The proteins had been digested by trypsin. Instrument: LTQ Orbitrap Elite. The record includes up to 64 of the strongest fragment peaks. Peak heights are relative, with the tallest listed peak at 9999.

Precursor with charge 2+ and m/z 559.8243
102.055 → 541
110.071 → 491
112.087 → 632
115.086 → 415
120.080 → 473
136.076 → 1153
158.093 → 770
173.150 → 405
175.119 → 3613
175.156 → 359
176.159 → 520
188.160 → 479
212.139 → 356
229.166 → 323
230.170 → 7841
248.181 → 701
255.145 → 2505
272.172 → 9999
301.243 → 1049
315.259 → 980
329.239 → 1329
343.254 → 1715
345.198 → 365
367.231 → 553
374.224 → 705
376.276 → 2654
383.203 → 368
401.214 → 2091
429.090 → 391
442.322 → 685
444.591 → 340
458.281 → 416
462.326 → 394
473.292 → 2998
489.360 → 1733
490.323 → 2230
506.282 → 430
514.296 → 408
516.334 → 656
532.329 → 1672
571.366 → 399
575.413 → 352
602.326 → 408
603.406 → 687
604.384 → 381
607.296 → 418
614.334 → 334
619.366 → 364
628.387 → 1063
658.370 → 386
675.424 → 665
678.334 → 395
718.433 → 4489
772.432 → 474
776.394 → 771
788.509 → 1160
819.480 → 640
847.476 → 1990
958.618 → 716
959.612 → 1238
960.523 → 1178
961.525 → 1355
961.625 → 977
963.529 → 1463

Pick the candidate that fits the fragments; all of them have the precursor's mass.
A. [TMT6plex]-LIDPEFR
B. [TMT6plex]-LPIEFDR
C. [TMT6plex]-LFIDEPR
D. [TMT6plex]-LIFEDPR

The answer is C.

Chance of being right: 99%
Labelled peaks: 102.055 (imm E) | 112.087 (imm R-NH3) | 120.080 (imm F) | 158.093 (y1-NH3) | 175.119 (y1) | 230.170 (cleaved tag) | 255.145 (y2-NH3) | 272.172 (y2) | 315.259 (a1) | 343.254 (b1) | 383.203 (y3-H2O) | 401.214 (y3) | 462.326 (a2) | 490.323 (b2) | 575.413 (a3) | 603.406 (b3) | 718.433 (b4) | 776.394 (y6) | 819.480 (a5) | 847.476 (b5)